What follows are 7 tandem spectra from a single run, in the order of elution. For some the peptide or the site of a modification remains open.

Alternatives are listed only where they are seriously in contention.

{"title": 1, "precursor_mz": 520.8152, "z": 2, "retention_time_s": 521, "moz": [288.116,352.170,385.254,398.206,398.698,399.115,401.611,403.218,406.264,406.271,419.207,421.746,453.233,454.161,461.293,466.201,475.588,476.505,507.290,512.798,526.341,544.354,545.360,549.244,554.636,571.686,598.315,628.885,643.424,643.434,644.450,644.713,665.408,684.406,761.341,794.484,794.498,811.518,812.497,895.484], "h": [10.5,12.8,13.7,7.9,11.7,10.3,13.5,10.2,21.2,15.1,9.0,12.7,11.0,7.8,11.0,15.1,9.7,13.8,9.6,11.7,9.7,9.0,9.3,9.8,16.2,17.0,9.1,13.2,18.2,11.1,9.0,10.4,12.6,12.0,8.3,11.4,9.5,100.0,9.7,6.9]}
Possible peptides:
* TQPAVGRALK	favoured, 80%
Annotated peaks: 398.206 -> b4+ | 406.264 -> y8++ | 544.354 -> y5+ | 643.424 -> y6+ | 794.484 -> y8-NH3+ | 811.518 -> y8+

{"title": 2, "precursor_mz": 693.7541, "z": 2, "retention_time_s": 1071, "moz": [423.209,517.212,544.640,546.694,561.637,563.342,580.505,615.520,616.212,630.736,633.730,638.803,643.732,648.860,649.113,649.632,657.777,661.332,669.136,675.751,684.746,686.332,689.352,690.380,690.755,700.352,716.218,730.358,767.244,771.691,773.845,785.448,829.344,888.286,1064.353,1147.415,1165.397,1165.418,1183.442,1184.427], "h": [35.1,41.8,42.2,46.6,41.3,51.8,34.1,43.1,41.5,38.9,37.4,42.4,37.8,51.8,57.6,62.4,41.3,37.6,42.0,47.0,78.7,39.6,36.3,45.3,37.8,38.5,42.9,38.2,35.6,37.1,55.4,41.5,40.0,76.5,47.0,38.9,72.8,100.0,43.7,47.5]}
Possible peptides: unknown

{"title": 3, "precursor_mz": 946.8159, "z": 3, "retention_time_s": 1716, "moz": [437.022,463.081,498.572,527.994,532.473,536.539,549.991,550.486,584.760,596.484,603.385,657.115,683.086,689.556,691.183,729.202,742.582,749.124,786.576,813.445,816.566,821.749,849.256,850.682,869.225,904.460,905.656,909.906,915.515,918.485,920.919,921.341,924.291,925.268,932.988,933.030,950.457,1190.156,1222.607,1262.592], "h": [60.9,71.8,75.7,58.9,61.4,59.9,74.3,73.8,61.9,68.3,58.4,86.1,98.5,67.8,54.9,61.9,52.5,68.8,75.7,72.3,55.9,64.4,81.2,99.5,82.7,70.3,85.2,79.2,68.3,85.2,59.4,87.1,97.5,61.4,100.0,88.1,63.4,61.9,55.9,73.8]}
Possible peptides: none found

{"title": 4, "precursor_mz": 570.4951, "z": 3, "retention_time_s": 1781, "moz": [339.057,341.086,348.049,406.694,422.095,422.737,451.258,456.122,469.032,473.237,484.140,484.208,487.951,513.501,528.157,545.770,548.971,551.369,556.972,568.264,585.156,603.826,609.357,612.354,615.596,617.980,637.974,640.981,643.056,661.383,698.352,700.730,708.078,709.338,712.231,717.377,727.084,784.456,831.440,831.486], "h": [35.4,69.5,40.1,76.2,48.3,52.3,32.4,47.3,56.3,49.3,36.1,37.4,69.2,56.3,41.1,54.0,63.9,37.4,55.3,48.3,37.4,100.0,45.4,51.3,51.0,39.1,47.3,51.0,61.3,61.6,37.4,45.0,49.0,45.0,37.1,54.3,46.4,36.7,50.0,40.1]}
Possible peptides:
* CCCCYCRPCPCCSCY	uncertain, 60%
Annotated peaks: 700.730 -> y12++

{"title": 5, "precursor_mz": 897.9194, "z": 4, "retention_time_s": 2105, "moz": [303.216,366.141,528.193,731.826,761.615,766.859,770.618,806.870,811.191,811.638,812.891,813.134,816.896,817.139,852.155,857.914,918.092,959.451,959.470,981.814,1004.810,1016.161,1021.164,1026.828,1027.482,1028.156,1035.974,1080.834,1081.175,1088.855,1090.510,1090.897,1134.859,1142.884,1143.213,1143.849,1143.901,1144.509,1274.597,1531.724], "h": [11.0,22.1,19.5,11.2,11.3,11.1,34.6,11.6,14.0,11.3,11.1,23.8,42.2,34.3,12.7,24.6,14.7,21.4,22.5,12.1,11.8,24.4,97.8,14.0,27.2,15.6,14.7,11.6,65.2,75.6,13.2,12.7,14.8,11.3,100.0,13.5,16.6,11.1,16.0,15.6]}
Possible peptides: not identified

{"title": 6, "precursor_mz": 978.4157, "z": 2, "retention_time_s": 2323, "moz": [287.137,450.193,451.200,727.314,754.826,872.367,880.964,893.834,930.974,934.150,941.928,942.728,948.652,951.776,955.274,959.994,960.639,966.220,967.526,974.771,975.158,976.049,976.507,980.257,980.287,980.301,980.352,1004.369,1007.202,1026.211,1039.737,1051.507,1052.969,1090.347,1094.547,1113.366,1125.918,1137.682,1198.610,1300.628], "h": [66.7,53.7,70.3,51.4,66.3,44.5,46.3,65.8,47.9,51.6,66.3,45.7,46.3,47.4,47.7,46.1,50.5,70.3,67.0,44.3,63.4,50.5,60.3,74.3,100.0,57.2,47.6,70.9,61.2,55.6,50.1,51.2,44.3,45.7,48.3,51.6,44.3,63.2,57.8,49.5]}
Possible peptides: unassigned

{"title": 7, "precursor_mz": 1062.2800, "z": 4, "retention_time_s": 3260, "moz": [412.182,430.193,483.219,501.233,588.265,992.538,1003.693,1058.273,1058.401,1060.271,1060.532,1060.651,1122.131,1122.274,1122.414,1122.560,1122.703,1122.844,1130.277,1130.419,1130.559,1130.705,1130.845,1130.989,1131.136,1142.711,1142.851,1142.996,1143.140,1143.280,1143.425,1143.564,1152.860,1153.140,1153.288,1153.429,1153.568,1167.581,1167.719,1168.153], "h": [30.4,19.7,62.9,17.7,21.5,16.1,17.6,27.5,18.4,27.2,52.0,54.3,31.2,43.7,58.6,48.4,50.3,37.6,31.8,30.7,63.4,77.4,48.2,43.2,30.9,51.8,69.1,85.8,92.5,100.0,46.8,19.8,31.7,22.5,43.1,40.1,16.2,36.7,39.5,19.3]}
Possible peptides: none found

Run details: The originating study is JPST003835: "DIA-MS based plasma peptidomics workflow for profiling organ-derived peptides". The origin of the sample is Mus musculus. Sample conditions: material: liver; extract: endogenous peptide extract. Protease digestion: not performed. Spectra were acquired on timsTOF HT.